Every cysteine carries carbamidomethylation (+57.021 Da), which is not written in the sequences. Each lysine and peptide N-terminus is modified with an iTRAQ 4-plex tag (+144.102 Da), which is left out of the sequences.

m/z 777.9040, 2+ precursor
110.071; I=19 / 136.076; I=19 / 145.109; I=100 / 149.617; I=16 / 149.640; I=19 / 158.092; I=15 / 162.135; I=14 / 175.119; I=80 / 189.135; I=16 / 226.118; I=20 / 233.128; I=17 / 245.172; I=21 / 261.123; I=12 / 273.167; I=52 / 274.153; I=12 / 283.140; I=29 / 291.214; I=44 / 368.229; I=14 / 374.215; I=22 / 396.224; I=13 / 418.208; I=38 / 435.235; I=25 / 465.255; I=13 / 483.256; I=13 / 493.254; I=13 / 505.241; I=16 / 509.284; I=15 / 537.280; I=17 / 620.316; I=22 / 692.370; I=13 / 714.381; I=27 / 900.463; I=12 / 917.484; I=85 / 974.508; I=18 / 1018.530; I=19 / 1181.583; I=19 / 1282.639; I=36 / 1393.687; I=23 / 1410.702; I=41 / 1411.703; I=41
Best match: QTYTPQGLSPYR (confidence 0.99)
Modifications: only the fixed ones
Molecular formula: C67[13C]3H107N18[15N]O21
Monoisotopic mass: 1553.7960 Da
Precursor error: -1.6 ppm
Explained intensity: 69%
Bonds covered: 7 of 11
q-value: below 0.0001
Neutral mass: 1553.793 Da
Residues whose order the peaks leave open: P5-Q6, G7-S9, P10-Y11
Marked peaks: {"145.109": "tag ion", "917.484": "y8", "175.119": "y1", "273.167": "b1", "418.208": "y3-NH3", "1282.639": "y11", "283.140": "int(PQG)", "435.235": "y3", "374.215": "b2", "620.316": "b4-H2O", "245.172": "a1", "226.118": "int(PQ)", "1018.530": "y9", "136.076": "Y immonium", "1181.583": "y10", "537.280": "b3", "233.128": "int(PY-CO)", "505.241": "y4-NH3", "158.092": "y1-NH3", "509.284": "a3", "692.370": "y6", "483.256": "int(PQGLS)", "396.224": "int(PQGL)", "261.123": "int(PY)", "900.463": "y8-NH3"}

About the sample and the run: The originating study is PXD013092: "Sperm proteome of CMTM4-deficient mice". The sample was obtained from Mus musculus. Protease: trypsin. MS/MS acquired on Q Exactive.